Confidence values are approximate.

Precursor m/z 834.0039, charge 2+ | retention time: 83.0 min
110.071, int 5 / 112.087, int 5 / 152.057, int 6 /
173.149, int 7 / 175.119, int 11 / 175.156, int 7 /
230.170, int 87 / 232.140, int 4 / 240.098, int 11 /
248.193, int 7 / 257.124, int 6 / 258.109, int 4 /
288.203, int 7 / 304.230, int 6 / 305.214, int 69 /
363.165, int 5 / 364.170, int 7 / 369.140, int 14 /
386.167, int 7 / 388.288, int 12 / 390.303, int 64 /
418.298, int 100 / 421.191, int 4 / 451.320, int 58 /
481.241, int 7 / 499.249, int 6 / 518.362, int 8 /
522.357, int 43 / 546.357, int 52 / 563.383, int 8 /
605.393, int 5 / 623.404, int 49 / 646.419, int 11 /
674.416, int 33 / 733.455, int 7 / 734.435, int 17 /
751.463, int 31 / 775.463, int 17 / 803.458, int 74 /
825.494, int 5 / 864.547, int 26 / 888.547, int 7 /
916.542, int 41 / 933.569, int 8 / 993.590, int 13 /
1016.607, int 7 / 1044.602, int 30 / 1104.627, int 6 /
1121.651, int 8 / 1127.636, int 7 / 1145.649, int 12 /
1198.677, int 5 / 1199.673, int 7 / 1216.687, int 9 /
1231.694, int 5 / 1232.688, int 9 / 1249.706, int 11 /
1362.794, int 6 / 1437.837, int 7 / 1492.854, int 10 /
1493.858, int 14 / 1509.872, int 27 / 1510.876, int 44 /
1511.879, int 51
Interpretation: [+304.2071]-IQQELQTAK[+304.2071]
Chance of being right: 0.99
Elemental formula: C61[13C]14H129N15[15N]4O22
Explained intensity: 70%
Backbone bonds with an ion: 8 of 8
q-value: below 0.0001
Organism: Homo sapiens
Residues the ladder does not order: none
Fragment ions:
110.071, int 5 [n/a] / 112.087, int 5 [n/a] / 152.057, int 6 [n/a] /
173.149, int 7 [n/a] / 175.119, int 11 [n/a] / 175.156, int 7 [n/a] /
230.170, int 87 [n/a] / 232.140, int 4 [n/a] / 240.098, int 11 [int(QE-H2O)] /
248.193, int 7 [n/a] / 257.124, int 6 [int(QQ)] / 258.109, int 4 [int(QE)] /
288.203, int 7 [n/a] / 304.230, int 6 [n/a] / 305.214, int 69 [intact tag] /
363.165, int 5 [n/a] / 364.170, int 7 [n/a] / 369.140, int 14 [n/a] /
386.167, int 7 [int(QQE)] / 388.288, int 12 [n/a] / 390.303, int 64 [a1] /
418.298, int 100 [b1] / 421.191, int 4 [n/a] / 451.320, int 58 [y1] /
481.241, int 7 [n/a] / 499.249, int 6 [int(QQEL)] / 518.362, int 8 [a2] /
522.357, int 43 [y2] / 546.357, int 52 [b2] / 563.383, int 8 [n/a] /
605.393, int 5 [y3-H2O] / 623.404, int 49 [y3] / 646.419, int 11 [a3] /
674.416, int 33 [b3] / 733.455, int 7 [y4-H2O] / 734.435, int 17 [y4-NH3] /
751.463, int 31 [y4] / 775.463, int 17 [a4] / 803.458, int 74 [b4] /
825.494, int 5 [precursor-NH3++] / 864.547, int 26 [y5] / 888.547, int 7 [a5] /
916.542, int 41 [b5] / 933.569, int 8 [n/a] / 993.590, int 13 [y6] /
1016.607, int 7 [a6] / 1044.602, int 30 [b6] / 1104.627, int 6 [y7-NH3] /
1121.651, int 8 [y7] / 1127.636, int 7 [b7-H2O] / 1145.649, int 12 [b7] /
1198.677, int 5 [b8-H2O] / 1199.673, int 7 [b8-H2O 13C] / 1216.687, int 9 [b8] /
1231.694, int 5 [y8-H2O] / 1232.688, int 9 [y8-NH3] / 1249.706, int 11 [y8] /
1362.794, int 6 [n/a] / 1437.837, int 7 [n/a] / 1492.854, int 10 [n/a] /
1493.858, int 14 [n/a] / 1509.872, int 27 [n/a] / 1510.876, int 44 [n/a] /
1511.879, int 51 [n/a]

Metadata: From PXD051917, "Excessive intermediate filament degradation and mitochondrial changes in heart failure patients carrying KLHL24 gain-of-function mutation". The sample material stems from Homo sapiens. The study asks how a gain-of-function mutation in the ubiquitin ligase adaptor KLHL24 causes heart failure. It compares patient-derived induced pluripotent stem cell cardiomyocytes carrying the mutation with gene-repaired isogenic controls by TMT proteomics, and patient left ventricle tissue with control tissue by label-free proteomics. The protease here was trypsin. Spectra were recorded on Orbitrap Exploris 480 using HCD fragmentation.